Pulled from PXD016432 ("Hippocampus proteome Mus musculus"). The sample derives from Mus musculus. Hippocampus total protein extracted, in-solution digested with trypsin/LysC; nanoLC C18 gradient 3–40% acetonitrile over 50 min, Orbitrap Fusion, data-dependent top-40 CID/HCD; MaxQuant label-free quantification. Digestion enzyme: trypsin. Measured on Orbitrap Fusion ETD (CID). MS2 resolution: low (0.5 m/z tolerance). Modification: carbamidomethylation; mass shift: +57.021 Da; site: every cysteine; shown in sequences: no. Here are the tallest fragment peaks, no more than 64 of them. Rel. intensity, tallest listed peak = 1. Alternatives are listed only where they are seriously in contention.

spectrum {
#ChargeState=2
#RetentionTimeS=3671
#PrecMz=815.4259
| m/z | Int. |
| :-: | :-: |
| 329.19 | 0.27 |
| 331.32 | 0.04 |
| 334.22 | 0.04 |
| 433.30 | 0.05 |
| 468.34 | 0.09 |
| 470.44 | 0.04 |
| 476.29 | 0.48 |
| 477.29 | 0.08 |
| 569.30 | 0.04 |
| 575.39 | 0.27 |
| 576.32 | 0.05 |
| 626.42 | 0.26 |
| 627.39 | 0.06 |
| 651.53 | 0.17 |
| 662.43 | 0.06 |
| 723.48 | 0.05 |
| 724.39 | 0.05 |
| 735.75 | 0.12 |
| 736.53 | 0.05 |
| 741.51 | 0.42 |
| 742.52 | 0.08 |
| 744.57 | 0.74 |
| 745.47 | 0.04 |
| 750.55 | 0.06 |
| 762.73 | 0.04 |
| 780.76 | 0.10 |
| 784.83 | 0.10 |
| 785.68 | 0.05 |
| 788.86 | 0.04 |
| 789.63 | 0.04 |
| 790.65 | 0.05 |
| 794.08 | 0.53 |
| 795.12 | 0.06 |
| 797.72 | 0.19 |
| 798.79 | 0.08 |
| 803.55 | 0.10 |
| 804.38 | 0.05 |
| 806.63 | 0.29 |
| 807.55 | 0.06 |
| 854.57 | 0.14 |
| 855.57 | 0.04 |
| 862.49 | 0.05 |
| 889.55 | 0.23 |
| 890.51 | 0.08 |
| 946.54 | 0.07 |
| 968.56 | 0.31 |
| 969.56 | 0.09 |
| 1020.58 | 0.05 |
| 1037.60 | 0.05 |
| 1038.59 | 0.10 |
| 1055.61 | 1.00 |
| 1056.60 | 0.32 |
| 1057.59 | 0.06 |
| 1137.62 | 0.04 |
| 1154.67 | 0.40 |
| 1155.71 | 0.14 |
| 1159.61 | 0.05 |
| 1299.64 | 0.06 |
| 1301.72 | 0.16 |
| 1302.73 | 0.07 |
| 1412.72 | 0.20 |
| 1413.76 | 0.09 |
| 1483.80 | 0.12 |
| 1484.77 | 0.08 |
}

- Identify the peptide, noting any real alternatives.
  [+43.0058]-VWFVSNIDGTHIAK
Est. probability: 90%

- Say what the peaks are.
  1055.61,y10
744.57,y13 2+
476.29,b3
741.51,y7
1154.67,y11
1056.60,y10 M+1
968.56,y9
806.63,precursor-H2O 2+
329.19,b2
575.39,b4
626.42,y6
889.55,b7
1412.72,b12
651.53,y12 2+
1301.72,y12
854.57,y8
1155.71,y11 M+1
1483.80,b13
1038.59,y10-NH3
1413.76,b12 M+1
468.34,y4
969.56,y9 M+1
477.29,b3 M+1
890.51,b7 M+1
1484.77,b13 M+1
742.52,y7 M+1
1302.73,y12 M+1
662.43,b5
627.39,y6 M+1
1299.64,b11
576.32,b4 M+1
723.48,y7-H2O
1037.60,y10-H2O
855.57,y8 M+1
569.30,y5
1137.62,y11-NH3
331.32,y3